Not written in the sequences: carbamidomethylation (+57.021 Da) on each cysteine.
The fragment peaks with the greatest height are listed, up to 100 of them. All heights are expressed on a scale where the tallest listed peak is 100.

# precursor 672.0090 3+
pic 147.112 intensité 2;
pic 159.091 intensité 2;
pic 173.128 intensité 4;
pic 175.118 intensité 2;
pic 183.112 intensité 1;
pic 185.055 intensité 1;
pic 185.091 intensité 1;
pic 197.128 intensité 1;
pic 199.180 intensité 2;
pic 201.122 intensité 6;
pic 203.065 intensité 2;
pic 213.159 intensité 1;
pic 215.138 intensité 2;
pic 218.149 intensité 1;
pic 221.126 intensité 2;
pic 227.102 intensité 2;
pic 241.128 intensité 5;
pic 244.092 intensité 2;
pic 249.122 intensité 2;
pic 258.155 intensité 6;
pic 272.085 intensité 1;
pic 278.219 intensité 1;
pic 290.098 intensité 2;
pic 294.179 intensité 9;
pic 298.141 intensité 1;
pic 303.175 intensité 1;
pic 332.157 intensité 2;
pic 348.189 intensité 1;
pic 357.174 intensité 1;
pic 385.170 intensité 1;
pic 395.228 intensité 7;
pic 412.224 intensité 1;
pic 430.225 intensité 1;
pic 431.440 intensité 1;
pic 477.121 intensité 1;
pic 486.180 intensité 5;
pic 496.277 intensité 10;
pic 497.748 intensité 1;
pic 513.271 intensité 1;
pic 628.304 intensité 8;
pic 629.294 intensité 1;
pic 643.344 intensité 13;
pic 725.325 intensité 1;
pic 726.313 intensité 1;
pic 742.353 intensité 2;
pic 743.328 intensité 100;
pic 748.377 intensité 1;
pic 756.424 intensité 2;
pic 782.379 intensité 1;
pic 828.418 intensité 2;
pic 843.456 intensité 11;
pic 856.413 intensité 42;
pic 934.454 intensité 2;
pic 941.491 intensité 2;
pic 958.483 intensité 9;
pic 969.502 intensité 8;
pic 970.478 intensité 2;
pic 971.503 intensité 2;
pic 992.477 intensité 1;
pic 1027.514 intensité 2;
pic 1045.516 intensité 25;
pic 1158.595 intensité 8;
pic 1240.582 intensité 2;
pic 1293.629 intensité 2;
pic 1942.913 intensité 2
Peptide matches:
1. TRPSADDILSDSLFTTFK [99%]
PTMs: none
Elemental formula: C89H140N22O31
Monoisotopic mass: 2013.0055 Da
Explained intensity: 87%
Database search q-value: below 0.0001
Protein match: non-specific serine/threonine protein kinase (MEDL_17241, A0A8S3R7B0)
Location: 254-271
Taxon: Mytilus edulis
Order not shown by the fragments: T1-R2, P3-A5
Peak labels:
mz,ion
147.112,y1
173.128,int(LS-CO)
183.112,int(LS-H2O)
185.055,int(SD-H2O)
185.091,int(PS)
201.122,int(LS)
203.065,int(SD)
221.126,int(FT-CO)
241.128,b2-NH3
249.122,int(FT)
258.155,b2
272.085,int(SDS-H2O)
290.098,int(SDS)
294.179,y2
348.189,int(SLF)
395.228,y3
486.180,int(PSADD)
496.277,y4
513.271,b5
628.304,b6
643.344,y5
725.325,b7-H2O
743.328,b7
756.424,y6
828.418,a8
843.456,y7
856.413,b8
934.454,b17^2
958.483,y8
969.502,b9
1027.514,y9-H2O
1045.516,y9
1158.595,y10
1240.582,b12-H2O

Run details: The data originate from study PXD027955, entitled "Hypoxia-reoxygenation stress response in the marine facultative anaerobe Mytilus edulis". Biological source: Mytilus edulis. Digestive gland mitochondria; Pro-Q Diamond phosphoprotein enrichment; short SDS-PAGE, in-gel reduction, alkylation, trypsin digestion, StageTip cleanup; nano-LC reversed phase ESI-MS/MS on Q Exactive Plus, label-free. Recorded for this sample: material: digestive gland mitochondria; extract: phosphoprotein enrichment; treatment: normoxic control. The enzyme used for digestion was trypsin.